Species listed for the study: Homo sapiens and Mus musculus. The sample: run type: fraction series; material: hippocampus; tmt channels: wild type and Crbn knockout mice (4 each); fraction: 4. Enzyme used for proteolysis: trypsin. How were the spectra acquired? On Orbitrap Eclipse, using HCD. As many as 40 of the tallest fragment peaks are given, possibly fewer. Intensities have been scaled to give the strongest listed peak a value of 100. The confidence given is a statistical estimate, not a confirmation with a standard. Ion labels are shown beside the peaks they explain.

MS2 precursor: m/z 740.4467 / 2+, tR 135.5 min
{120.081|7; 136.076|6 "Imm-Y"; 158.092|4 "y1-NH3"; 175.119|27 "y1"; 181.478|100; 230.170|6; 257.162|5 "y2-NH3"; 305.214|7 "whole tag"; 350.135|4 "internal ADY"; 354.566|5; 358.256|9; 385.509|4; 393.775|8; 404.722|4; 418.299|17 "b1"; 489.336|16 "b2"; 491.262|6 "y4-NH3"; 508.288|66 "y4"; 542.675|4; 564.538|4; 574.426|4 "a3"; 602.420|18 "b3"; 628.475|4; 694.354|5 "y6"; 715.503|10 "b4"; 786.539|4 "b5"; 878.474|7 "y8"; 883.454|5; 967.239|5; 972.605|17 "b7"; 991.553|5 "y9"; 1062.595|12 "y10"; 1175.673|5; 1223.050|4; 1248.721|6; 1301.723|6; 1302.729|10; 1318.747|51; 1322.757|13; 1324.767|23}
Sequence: (+304.21)-LALIAADYAVR (very high)
Modified residues: a TMTpro tag on the N-terminus
Elemental formula: C62[13C]7H115N15[15N]2O18
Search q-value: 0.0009
Order not shown by the fragments: A6-D7, Y8-V10